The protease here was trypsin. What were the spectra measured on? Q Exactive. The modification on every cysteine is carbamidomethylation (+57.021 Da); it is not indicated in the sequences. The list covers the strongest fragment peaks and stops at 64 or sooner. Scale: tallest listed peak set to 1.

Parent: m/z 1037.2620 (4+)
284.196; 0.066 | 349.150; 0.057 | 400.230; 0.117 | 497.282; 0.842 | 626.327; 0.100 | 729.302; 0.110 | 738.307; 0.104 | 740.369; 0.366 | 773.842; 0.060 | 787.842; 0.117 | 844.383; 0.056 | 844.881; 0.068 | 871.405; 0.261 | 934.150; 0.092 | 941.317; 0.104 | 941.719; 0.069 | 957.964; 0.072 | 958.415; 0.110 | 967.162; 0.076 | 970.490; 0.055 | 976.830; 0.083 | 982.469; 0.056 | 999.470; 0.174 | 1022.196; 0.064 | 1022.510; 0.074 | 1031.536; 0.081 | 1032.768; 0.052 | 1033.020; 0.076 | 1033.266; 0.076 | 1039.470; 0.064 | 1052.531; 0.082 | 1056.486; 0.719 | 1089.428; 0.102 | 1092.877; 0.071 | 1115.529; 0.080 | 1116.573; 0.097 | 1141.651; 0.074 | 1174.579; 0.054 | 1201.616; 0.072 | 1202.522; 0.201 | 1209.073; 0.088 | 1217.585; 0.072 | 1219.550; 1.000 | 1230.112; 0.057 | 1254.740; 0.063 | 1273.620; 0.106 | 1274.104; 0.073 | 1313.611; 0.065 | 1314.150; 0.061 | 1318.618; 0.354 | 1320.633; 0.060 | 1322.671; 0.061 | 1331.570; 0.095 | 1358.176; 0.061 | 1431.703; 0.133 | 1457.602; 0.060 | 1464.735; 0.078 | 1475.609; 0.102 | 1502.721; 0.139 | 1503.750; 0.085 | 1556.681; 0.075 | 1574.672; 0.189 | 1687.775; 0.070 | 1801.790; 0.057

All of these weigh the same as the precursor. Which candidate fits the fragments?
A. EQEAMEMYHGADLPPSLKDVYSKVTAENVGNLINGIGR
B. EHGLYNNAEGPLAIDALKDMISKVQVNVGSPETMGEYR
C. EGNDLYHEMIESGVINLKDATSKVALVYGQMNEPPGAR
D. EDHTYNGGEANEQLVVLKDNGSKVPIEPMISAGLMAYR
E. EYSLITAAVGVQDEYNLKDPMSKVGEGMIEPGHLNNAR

Choice C, EGNDLYHEMIESGVINLKDATSKVALVYGQMNEPPGAR. Match counts for b and y ions: 0 for A, 1 for B, 28 for C, 1 for D and 2 for E.

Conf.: 99%
Marked peaks: y11 1219.550, y5 497.282, y10 1056.486, y7 740.369, y12 1318.618, y8 871.405, b10 1202.522, b14 1574.672, y9 999.470, y14 1502.721, y13 1431.703, b14^2 787.842, y4 400.230, b13-H2O^2 729.302, b13^2 738.307, b9 1089.428, b13 1475.609, y6 626.327, y21^2 1116.573, b11 1331.570, b22^2 1209.073, y20^2 1052.531, prec-NH3^4 13C 1033.266, prec-NH3^4 1033.020, b14-H2O 1556.681, b17^2 957.964, b15 1687.775, b15^2 13C 844.881, internal VAL 284.196, y10-NH3 1039.470, b24^2 1322.671, b24-NH3^2 1314.150, b25^2 1358.176, b13-H2O 1457.602, y36^3 1320.633, internal YGQ 349.150, b16 1801.790, b15^2 844.383, prec-H2O^4 1032.768